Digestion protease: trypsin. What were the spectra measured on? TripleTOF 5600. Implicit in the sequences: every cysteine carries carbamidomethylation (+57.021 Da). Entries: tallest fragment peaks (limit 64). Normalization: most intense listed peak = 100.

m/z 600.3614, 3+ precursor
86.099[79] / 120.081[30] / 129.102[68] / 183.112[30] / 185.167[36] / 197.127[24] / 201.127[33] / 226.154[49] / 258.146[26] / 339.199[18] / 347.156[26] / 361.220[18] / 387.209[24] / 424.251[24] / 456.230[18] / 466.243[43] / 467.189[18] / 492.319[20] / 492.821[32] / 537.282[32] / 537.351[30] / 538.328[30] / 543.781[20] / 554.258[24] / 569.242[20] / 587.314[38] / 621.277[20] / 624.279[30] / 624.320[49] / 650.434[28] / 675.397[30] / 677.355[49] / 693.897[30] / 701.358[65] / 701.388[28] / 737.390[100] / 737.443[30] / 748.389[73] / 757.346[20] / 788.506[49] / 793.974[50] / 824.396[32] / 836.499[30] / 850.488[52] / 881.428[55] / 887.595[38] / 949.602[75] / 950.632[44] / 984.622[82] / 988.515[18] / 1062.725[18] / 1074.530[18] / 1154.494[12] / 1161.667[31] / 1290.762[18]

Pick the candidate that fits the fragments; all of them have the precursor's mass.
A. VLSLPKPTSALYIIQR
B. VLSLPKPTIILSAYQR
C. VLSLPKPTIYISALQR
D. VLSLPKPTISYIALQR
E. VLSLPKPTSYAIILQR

(B)
Matched b and y ions per candidate: 3 for A, 9 for B, 5 for C, 5 for D and 3 for E.

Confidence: 99%
Peak assignments:
ion	m/z
Imm-L/I	86.099
a2	185.167
y3	466.243
b5-H2O	492.319
y4	537.282
y5	624.320
y12 2+	693.897
y6	737.390
y14 2+	793.974
y7	850.488
b9	949.602
y10	1161.667